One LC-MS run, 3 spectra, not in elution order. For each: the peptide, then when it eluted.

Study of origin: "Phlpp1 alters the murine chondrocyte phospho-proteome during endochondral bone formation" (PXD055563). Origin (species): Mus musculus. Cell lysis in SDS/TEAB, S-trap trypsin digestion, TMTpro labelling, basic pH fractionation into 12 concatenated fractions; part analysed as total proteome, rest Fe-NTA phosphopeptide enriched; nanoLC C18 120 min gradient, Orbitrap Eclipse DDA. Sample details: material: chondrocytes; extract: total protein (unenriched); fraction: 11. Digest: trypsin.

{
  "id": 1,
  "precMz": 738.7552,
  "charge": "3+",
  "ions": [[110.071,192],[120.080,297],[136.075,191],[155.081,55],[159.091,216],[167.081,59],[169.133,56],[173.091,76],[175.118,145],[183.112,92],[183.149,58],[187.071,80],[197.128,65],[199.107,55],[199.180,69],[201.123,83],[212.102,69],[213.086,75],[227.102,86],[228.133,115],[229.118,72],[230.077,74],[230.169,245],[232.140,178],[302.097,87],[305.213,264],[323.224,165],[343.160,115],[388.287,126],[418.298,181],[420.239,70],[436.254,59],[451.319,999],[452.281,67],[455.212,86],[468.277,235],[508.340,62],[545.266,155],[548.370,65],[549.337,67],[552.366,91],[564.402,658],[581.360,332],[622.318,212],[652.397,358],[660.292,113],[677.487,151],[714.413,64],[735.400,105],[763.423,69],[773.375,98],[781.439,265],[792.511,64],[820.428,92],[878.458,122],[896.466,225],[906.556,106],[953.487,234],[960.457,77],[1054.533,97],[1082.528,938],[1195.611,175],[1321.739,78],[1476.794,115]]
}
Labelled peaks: {"y1": 451.319, "y2": 564.402, "y3": 677.487, "y4": 792.511, "y5": 906.556, "b1": 468.277, "b2": 581.360, "b3": 652.397, "b4": 781.439, "b5": 896.466, "b6": 953.487, "b7": 1082.528, "b8": 1195.611, "b4-H2O": 763.423, "b5-H2O": 878.458, "a7": 1054.533, "internal GE": 187.071, "internal DI-CO": 201.123, "internal IN": 228.133, "internal DI": 229.118, "internal ND": 230.077, "internal EDG": 302.097, "internal IND": 343.160, "imm. Y": 136.075, "cleaved tag": 305.213}
Call: [TMTpro]-YIAEDGEIINDILK[TMTpro] (confident)
RT: 115.5 min

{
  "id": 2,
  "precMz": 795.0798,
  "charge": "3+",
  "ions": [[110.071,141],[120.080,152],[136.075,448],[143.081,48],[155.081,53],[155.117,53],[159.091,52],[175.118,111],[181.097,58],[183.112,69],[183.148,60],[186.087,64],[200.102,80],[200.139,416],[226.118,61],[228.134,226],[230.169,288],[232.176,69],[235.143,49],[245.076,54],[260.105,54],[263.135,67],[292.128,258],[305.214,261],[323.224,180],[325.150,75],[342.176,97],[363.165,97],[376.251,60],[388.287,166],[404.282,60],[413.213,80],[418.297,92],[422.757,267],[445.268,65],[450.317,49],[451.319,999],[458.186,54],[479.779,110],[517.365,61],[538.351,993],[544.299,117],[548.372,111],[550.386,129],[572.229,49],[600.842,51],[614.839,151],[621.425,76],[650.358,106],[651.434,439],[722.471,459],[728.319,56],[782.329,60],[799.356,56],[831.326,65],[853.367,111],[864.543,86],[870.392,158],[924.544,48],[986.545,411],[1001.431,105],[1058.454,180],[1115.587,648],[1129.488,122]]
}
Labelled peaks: {"y1": 451.319, "y2": 538.351, "y3": 651.434, "y4": 722.471, "y6": 864.543, "b2": 228.134, "b3": 342.176, "b4": 413.213, "b7": 728.319, "b8": 799.356, "b9": 870.392, "b10": 1001.431, "b11": 1058.454, "b12": 1129.488, "b3-NH3": 325.150, "b8-NH3": 782.329, "b9-NH3": 853.367, "a2": 200.139, "internal AA": 143.081, "internal NA": 186.087, "internal QA": 200.102, "internal DE": 245.076, "internal AMG": 260.105, "internal YQ": 292.128, "internal YQA": 363.165, "imm. Y": 136.075, "cleaved tag": 305.214}
Call: NINADEAAAMGAVYQAAALSK[TMTpro] (confident)
RT: 107.3 min

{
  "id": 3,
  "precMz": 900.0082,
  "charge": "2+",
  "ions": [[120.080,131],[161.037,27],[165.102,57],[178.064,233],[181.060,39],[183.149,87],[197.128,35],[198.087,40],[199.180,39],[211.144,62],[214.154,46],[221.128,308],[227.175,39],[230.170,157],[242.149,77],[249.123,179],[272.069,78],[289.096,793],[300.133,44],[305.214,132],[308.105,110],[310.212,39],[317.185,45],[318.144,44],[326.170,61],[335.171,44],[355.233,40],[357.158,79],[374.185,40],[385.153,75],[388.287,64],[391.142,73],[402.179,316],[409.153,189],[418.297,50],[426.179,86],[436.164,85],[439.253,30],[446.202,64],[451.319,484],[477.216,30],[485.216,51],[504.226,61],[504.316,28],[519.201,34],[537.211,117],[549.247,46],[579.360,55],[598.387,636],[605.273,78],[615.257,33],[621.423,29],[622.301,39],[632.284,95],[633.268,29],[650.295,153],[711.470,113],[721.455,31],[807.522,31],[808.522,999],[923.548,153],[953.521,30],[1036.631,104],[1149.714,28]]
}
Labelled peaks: {"y1": 451.319, "y2": 598.387, "y3": 711.470, "y4": 808.522, "y5": 923.548, "y6": 1036.631, "y7": 1149.714, "b2": 249.123, "b3": 409.153, "b4": 537.211, "b5": 650.295, "b3-H2O": 391.142, "b4-H2O": 519.201, "b5-H2O": 632.284, "b5-NH3": 633.268, "a2": 221.128, "a5": 622.301, "internal PI-CO": 183.149, "internal LI-CO": 199.180, "internal PI": 211.144, "internal QL-CO": 214.154, "internal LI": 227.175, "internal QL": 242.149, "internal C[Carbamidomethyl]Q": 289.096, "internal FC[Carbamidomethyl]": 308.105, "internal LDP": 326.170, "internal QLI": 355.233, "internal C[Carbamidomethyl]QL": 402.179, "internal FC[Carbamidomethyl]Q": 436.164, "internal ILDP": 439.253, "internal FC[Carbamidomethyl]QL": 549.247, "imm. F": 120.080, "cleaved tag": 305.214}
Call: TFC[Carbamidomethyl]QLILDPIFK[TMTpro] (confident)
RT: 118.5 min